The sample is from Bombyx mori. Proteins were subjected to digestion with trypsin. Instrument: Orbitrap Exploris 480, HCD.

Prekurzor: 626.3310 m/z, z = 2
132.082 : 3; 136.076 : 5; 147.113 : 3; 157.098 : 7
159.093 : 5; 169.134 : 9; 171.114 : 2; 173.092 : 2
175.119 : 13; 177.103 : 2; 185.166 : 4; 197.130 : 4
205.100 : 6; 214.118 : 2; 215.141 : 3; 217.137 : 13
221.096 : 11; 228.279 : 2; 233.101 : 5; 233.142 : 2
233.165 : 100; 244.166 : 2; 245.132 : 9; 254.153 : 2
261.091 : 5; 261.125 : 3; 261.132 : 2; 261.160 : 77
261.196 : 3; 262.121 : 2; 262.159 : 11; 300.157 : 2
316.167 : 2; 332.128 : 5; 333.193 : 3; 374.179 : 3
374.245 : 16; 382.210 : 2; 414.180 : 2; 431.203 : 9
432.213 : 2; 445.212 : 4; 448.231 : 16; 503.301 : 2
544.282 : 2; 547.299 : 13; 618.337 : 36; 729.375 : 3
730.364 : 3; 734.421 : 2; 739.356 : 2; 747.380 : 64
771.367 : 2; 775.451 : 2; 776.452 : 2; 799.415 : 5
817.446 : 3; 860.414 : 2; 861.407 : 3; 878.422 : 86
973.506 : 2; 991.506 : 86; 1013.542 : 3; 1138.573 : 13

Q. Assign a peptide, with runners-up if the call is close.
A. LFLMEAVWSR
Certainty: 99%
Other candidates: none close

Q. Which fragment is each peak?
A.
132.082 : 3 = ?; 136.076 : 5 = ?; 147.113 : 3 = ?; 157.098 : 7 = ?
159.093 : 5 = immonium W; 169.134 : 9 = ?; 171.114 : 2 = internal AV; 173.092 : 2 = ?
175.119 : 13 = y1; 177.103 : 2 = ?; 185.166 : 4 = ?; 197.130 : 4 = ?
205.100 : 6 = ?; 214.118 : 2 = ?; 215.141 : 3 = ?; 217.137 : 13 = internal LM-CO
221.096 : 11 = ?; 228.279 : 2 = ?; 233.101 : 5 = ?; 233.142 : 2 = ?
233.165 : 100 = a2; 244.166 : 2 = ?; 245.132 : 9 = internal LM; 254.153 : 2 = ?
261.091 : 5 = internal ME; 261.125 : 3 = ?; 261.132 : 2 = ?; 261.160 : 77 = b2
261.196 : 3 = ?; 262.121 : 2 = ?; 262.159 : 11 = ?; 300.157 : 2 = internal EAV
316.167 : 2 = ?; 332.128 : 5 = internal MEA; 333.193 : 3 = ?; 374.179 : 3 = ?
374.245 : 16 = b3; 382.210 : 2 = ?; 414.180 : 2 = ?; 431.203 : 9 = y3-NH3
432.213 : 2 = ?; 445.212 : 4 = internal LMEA; 448.231 : 16 = y3; 503.301 : 2 = ?
544.282 : 2 = ?; 547.299 : 13 = y4; 618.337 : 36 = y5; 729.375 : 3 = y6-H2O
730.364 : 3 = ?; 734.421 : 2 = ?; 739.356 : 2 = ?; 747.380 : 64 = y6
771.367 : 2 = ?; 775.451 : 2 = ?; 776.452 : 2 = ?; 799.415 : 5 = ?
817.446 : 3 = ?; 860.414 : 2 = y7-H2O; 861.407 : 3 = ?; 878.422 : 86 = y7
973.506 : 2 = ?; 991.506 : 86 = y8; 1013.542 : 3 = ?; 1138.573 : 13 = y9

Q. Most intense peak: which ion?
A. The peak at m/z 233.165 is a2: the first 2 residues (LF), charge 1+, minus CO.

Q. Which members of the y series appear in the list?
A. y1, y3, y4, y5, y6, y7, y8 and y9.

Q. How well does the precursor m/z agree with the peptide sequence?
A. Taking 626.3314 as the calculated m/z, the error equals -0.6 ppm.